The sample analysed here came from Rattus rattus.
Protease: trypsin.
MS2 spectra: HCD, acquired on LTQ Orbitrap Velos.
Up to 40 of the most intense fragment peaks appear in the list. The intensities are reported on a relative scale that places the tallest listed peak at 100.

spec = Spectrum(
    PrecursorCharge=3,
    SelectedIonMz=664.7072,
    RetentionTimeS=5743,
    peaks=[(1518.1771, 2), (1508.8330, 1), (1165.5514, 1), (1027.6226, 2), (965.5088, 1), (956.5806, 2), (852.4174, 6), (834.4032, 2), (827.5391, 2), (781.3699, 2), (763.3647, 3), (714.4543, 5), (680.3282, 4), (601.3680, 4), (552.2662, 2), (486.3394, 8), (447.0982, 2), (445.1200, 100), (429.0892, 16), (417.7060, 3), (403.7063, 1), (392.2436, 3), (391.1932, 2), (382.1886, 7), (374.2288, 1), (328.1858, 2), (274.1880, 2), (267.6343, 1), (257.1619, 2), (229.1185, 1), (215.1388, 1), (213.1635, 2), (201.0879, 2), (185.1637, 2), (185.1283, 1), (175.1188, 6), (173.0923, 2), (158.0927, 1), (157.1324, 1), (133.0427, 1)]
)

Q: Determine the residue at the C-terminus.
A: R = arginine.

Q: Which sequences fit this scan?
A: (itraq8)-SC(cam)QTALAEILDVLVR
How sure: very strong

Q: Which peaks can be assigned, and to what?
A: Imm-C(cam) 133.0427 | y1-NH3 158.0927 | y1 175.1188 | y2-NH3 257.1619 | y2 274.1880 | internal LDV 328.1858 | b1 392.2436 | y4 486.3394 | b2 552.2662 | y5 601.3680 | b3 680.3282 | y6 714.4543 | b4-H2O 763.3647 | b4 781.3699 | y7 827.5391 | b5-H2O 834.4032 | b5 852.4174 | y8 956.5806 | b6 965.5088 | y9 1027.6226 | b8 1165.5514

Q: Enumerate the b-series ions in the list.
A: b1, b2, b3, b4, b5, b6 and b8.

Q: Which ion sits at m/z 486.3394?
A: m/z 486.3394 represents y4, namely the last 4 residues (VLVR), charge 1+.

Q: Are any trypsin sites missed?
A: No missed sites.